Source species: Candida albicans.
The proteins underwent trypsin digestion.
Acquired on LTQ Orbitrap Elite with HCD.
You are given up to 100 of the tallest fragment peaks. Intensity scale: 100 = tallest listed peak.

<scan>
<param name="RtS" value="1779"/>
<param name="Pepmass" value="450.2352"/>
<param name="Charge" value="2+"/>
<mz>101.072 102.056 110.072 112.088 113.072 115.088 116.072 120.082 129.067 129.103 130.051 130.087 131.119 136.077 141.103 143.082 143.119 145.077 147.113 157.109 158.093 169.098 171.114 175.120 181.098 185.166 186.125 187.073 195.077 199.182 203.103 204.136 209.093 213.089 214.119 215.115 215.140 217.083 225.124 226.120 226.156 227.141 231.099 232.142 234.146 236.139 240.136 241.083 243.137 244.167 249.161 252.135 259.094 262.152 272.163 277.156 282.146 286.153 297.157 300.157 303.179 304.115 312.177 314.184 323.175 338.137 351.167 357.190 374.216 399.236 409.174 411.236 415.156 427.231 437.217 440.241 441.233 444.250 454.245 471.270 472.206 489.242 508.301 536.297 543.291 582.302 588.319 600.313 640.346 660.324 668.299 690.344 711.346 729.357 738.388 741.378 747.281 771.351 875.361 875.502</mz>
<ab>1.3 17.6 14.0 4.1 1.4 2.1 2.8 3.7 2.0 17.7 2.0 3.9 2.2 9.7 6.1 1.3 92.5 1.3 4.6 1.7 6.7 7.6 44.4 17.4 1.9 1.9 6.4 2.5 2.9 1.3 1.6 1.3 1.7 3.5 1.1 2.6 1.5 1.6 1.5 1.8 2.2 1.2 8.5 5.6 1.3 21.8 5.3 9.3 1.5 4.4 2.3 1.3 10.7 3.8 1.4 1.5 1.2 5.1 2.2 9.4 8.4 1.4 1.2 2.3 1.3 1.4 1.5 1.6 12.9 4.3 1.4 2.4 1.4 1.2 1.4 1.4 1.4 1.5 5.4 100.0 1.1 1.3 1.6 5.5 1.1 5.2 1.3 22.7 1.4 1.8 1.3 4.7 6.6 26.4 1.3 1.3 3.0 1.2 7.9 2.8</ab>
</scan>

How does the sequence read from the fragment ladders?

The precursor at m/z 450.2352 with charge 2+ has a neutral mass of 898.456 Da.

y-ion ladder, read starting at the C-terminus, from H2O plus a proton (19.018):
y1 175.120: +156.102 = R
y2 232.142: +57.022 = G
y3 303.179: +71.037 = A
y4 374.216: +71.037 = A
y5 471.270: +97.054 = P
y6 600.313: +129.043 = E
y7 729.357: +129.044 = E
From the last y ion to the whole peptide (MH+): 170.11 = a gap consistent with A + V, or G + L/I

b ladder, starting at 1.007 for a proton, read from the N-terminus:
b2 171.114: +170.107 = a gap consistent with A + V, or G + L/I
b3 300.157: +129.043 = E

So far the sequence reads [170.107 Da]EEPAAGR, with masses in place of the unread parts.

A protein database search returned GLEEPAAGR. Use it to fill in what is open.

The gap of 170.107 is GL, calculated 170.106.
The whole peptide comes to 898.451 Da, against 898.456 measured.

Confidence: firm, 99%
Peaks accounted for:
101.072 AG-CO internal
102.056 imm. E
112.088 imm. R-NH3
115.088 AA-CO internal
129.067 AG internal
141.103 PA-CO internal
143.082 AA internal
143.119 a2
157.109 y1-H2O
158.093 y1-NH3
169.098 PA internal
171.114 b2
175.120 y1
215.115 y2-NH3
215.140 LE-CO internal
225.124 LE-H2O internal
231.099 EE-CO internal
232.142 y2
236.139 y5^2
240.136 PAA internal
241.083 EE-H2O internal
243.137 LE internal
259.094 EE internal
272.163 a3
282.146 b3-H2O
286.153 y3-NH3
297.157 PAAG internal
300.157 b3
303.179 y3
357.190 y4-NH3
374.216 y4
441.233 precursor-H2O^2
454.245 y5-NH3
471.270 y5
582.302 y6-H2O
600.313 y6
711.346 y7-H2O
729.357 y7